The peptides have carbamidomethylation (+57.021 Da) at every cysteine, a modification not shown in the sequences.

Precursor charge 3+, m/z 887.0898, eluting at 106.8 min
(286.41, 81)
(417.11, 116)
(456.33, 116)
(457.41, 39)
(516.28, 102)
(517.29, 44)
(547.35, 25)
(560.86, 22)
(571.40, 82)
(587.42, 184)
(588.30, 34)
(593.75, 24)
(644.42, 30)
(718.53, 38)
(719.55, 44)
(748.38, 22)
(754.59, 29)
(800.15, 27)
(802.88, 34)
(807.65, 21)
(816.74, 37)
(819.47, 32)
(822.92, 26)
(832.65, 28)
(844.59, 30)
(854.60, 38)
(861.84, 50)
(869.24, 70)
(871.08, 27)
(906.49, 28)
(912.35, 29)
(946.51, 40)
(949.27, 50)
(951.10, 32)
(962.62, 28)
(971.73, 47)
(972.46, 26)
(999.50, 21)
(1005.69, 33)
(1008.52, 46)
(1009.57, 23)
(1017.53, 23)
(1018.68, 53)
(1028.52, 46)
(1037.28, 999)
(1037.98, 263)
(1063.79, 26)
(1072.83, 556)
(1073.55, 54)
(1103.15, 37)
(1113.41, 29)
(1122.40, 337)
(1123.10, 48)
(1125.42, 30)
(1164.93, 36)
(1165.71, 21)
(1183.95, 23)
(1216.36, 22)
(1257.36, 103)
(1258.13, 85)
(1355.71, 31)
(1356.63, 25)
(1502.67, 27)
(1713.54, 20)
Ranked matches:
* (fo)-TVGMVAGDEESYEVFADLFDPVIK, fairly high, 90%
PTMs: formylation on the N-terminus
Share of listed intensity explained: 64%
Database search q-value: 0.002
Source protein: Creatine kinase S-type, mitochondrial (Ckmt2, Q6P8J7)
Location: 105-128
Measured neutral mass: 2658.248 Da
Order not fixed by the main ion series: T1-M4, E9-V14, F15-A16, D17-L18, P21-K24
Fragment annotation:
- y4, 456.33
- y5, 571.40
- y5 2+, 286.41
- y6, 718.53
- y8, 946.51
- y16 2+, 951.10
- y17 2+, 1008.52
- y18 2+, 1037.28
- y19 2+, 1072.83
- y20 2+, 1122.40
- b4, 417.11
- b5, 516.28
- b6, 587.42
- b7, 644.42
- b14 2+, 748.38
- b18-H2O 2+, 962.62
- b23 2+ or y23-NH3 2+, 1257.36
- y4 iso1, 457.41
- b5 iso1, 517.29
- b6 iso1, 588.30

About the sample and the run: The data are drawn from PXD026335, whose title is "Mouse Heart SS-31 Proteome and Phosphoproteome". The sample derives from Mus musculus. Sample conditions: material: heart; extract: phosphopeptide enrichment (Fe-IMAC); method: LTQ Orbitrap Velos, CID ion trap MS/MS. Cleaved with trypsin. The spectra were recorded with CID fragmentation. Low-resolution MS/MS; allow 0.5 m/z on fragment masses.